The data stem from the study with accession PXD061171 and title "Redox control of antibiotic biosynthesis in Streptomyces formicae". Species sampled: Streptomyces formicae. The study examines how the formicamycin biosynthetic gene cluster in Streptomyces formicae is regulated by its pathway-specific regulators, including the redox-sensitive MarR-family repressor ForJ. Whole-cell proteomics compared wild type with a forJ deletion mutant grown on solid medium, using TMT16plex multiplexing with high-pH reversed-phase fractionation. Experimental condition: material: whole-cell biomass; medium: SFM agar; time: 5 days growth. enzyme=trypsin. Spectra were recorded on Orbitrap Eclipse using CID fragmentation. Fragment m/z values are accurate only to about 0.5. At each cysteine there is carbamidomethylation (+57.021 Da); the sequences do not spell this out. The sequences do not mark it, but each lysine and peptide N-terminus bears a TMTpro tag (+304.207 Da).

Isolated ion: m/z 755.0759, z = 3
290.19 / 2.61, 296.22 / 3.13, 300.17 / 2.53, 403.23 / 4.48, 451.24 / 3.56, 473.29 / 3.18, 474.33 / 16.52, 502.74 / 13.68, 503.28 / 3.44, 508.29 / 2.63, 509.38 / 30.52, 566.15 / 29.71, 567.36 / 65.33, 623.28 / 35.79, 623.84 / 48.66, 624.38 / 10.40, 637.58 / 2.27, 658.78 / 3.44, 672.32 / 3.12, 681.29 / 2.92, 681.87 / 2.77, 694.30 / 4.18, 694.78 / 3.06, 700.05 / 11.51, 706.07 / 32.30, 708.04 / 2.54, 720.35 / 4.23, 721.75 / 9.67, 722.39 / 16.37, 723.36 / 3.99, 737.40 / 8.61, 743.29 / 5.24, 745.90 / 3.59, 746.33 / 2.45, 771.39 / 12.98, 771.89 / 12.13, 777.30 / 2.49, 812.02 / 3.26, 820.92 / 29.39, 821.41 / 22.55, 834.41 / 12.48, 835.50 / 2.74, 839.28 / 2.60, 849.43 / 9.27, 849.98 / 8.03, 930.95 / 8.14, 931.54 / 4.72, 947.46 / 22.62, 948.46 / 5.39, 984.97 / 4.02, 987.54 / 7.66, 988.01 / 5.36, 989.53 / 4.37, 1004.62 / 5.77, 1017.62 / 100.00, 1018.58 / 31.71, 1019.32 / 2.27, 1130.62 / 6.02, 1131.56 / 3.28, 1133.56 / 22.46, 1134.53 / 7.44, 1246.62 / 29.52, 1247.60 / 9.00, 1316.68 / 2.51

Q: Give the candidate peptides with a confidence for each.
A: LDDEGLGELPVVVGYLDR
Reliability: 99%
Not ruled out: nothing close

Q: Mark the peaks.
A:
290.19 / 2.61 [y2+], 296.22 / 3.13 [?], 300.17 / 2.53 [?], 403.23 / 4.48 [y3+], 451.24 / 3.56 [?], 473.29 / 3.18 [?], 474.33 / 16.52 [b6++], 502.74 / 13.68 [b7++], 503.28 / 3.44 [?], 508.29 / 2.63 [?], 509.38 / 30.52 [y9++], 566.15 / 29.71 [y4+ or y10++], 567.36 / 65.33 [b8++], 623.28 / 35.79 [y5+], 623.84 / 48.66 [b9++], 624.38 / 10.40 [?], 637.58 / 2.27 [?], 658.78 / 3.44 [y12++], 672.32 / 3.12 [b10++], 681.29 / 2.92 [?], 681.87 / 2.77 [?], 694.30 / 4.18 [?], 694.78 / 3.06 [?], 700.05 / 11.51 [?], 706.07 / 32.30 [?], 708.04 / 2.54 [?], 720.35 / 4.23 [?], 721.75 / 9.67 [b11++], 722.39 / 16.37 [y6+], 723.36 / 3.99 [y6+ M+1], 737.40 / 8.61 [?], 743.29 / 5.24 [?], 745.90 / 3.59 [?], 746.33 / 2.45 [?], 771.39 / 12.98 [b12++], 771.89 / 12.13 [?], 777.30 / 2.49 [b4+], 812.02 / 3.26 [b13-H2O++], 820.92 / 29.39 [b13++], 821.41 / 22.55 [y7+], 834.41 / 12.48 [b5+], 835.50 / 2.74 [b5+ M+1], 839.28 / 2.60 [?], 849.43 / 9.27 [b14++], 849.98 / 8.03 [?], 930.95 / 8.14 [b15++], 931.54 / 4.72 [?], 947.46 / 22.62 [b6+], 948.46 / 5.39 [b6+ M+1], 984.97 / 4.02 [?], 987.54 / 7.66 [?], 988.01 / 5.36 [?], 989.53 / 4.37 [?], 1004.62 / 5.77 [b7+], 1017.62 / 100.00 [y9+], 1018.58 / 31.71 [y9+ M+1], 1019.32 / 2.27 [?], 1130.62 / 6.02 [y10+], 1131.56 / 3.28 [y10+ M+1], 1133.56 / 22.46 [b8+], 1134.53 / 7.44 [b8+ M+1], 1246.62 / 29.52 [b9+], 1247.60 / 9.00 [b9+ M+1], 1316.68 / 2.51 [y12+]

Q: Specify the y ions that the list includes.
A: y2, y3, y5, y6, y7, y9, y10 and y12.

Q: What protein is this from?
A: Glutamine-dependent NAD(+) synthetase (nadE, A0A291Q706), residues 76 to 93.

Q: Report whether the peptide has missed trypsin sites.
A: It has none.